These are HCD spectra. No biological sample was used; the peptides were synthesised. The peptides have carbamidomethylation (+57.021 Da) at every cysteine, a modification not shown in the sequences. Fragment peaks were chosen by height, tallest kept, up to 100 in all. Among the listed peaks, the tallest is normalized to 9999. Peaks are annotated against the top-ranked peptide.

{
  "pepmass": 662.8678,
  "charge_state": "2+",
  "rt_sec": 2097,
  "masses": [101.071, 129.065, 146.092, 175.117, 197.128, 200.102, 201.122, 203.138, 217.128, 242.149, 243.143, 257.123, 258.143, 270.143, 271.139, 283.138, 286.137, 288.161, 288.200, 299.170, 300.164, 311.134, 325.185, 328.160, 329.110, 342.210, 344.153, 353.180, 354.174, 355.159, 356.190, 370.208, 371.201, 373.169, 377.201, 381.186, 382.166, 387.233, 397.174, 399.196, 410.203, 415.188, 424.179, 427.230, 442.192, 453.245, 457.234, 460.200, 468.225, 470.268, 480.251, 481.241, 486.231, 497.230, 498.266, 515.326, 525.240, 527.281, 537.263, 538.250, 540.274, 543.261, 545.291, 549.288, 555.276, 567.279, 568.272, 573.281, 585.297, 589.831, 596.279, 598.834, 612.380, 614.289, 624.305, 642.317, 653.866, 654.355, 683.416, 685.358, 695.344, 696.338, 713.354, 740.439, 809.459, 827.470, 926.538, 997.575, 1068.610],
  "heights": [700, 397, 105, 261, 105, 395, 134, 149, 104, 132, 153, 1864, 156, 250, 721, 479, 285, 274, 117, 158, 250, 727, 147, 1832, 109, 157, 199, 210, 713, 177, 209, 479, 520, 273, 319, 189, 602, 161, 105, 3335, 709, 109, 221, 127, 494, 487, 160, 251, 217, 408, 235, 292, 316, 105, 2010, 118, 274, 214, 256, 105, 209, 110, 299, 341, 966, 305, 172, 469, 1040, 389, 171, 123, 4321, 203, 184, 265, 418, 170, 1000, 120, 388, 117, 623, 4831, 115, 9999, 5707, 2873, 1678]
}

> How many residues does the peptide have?
The peptide has 15 residues.

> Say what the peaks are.
175.12: y1, 288.20: y2, 515.33: y5, 612.38: y6, 683.42: y7, 342.21: y7^2, 740.44: y8, 827.47: y9, 926.54: y10, 997.58: y11, 1068.61: y12, 598.83: y13^2, 129.07: b2, 257.12: b3, 328.16: b4, 399.20: b5, 498.27: b6, 585.30: b7, 642.32: b8, 713.35: b9, 809.46: y9-H2O, 589.83: y13-H2O^2, 311.13: b4-NH3, 381.19: b5-H2O, 382.17: b5-NH3, 480.25: b6-H2O, 481.24: b6-NH3, 567.28: b7-H2O, 568.27: b7-NH3, 624.31: b8-H2O, 695.34: b9-H2O, 101.07: a2, 300.16: a4, 371.20: a5, 470.27: a6, 685.36: a9, 653.87: precursor-H2O^2, 654.36: precursor-NH3^2, 200.10: AQ internal, 242.15: AAV internal, 258.14: AVS internal, 271.14: AQA internal, 283.14: GAPG internal, 325.19: PGGL internal, 370.21: QAAV internal

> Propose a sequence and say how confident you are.
  GAQAAVSGAPGGLLR [secure, 99%]

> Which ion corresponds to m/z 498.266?
m/z 498.266 is identified as b6, representing the first 6 residues (GAQAAV), charge 1+.

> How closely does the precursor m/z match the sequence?
The m/z calculates to 662.8702, so the error is -3.7 ppm.

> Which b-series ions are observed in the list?
b2, b3, b4, b5, b6, b7, b8 and b9.

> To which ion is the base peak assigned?
m/z: 827.470 | Ion: y9 | Description: the last 9 residues (SGAPGGLLR), charge 1+